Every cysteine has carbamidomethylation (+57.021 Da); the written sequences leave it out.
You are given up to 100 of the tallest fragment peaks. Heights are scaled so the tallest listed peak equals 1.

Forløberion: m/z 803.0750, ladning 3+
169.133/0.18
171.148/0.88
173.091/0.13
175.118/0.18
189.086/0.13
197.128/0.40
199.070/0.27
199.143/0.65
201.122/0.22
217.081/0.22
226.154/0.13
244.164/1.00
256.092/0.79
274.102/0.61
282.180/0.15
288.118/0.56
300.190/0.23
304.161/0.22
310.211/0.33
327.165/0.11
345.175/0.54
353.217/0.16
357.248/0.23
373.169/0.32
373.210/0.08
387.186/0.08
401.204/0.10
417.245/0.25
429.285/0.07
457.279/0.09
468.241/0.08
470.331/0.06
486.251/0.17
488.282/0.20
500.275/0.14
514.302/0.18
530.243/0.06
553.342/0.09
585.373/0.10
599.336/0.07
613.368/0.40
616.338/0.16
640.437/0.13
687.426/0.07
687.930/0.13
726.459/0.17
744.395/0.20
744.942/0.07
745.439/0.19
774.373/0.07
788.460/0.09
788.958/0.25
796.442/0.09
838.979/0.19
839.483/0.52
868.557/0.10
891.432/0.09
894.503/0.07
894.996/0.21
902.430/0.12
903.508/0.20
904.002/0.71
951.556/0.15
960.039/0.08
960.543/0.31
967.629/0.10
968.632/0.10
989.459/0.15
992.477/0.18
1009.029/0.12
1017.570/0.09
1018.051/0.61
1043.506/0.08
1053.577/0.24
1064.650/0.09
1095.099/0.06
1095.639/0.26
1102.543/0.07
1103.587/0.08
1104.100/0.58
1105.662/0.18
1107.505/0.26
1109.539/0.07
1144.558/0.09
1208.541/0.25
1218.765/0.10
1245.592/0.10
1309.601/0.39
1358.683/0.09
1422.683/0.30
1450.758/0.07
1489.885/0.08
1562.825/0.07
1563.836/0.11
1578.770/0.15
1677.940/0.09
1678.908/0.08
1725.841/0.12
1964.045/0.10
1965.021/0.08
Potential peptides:
1) ESGVPVIFGVLTTDTM[Oxidation]QQALER 60%
2) DTGVPVIFGVLTTDTM[Oxidation]QQALER 30%
Another sequence also explains some of the peaks.
Observed mass: 2406.203 Da
Peak identities for the leading candidate:
mz,ion
256.092,b3-H2O+
274.102,b3+
345.175,a4+
613.368,internal PVIFGV
1309.601,y11+
310.211,internal PVI
373.169,b4+
1422.683,y12+
199.070,b2-H2O+
1107.505,y9+
1208.541,y10+
417.245,y3+
304.161,y2+
217.081,b2+
488.282,y4+
744.395,y6+
175.118,y1+
992.477,y8+
514.302,internal PVIFG
353.217,internal GVPV
616.338,y5+
1578.770,y14+
189.086,a2+
1725.841,y15+
1009.029,y18-H2O++
1144.558,y10-CH4SO+
891.432,y7+
1358.683,y12-CH4SO+
457.279,internal PVIF
1043.506,y9-CH4SO+

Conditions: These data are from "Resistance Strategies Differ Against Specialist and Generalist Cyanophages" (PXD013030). Sample conditions: organism: Synechococcus; treatment: cyanophage infection. Proteolysis was carried out with trypsin. Instrument = Q Exactive; fragmentation = HCD.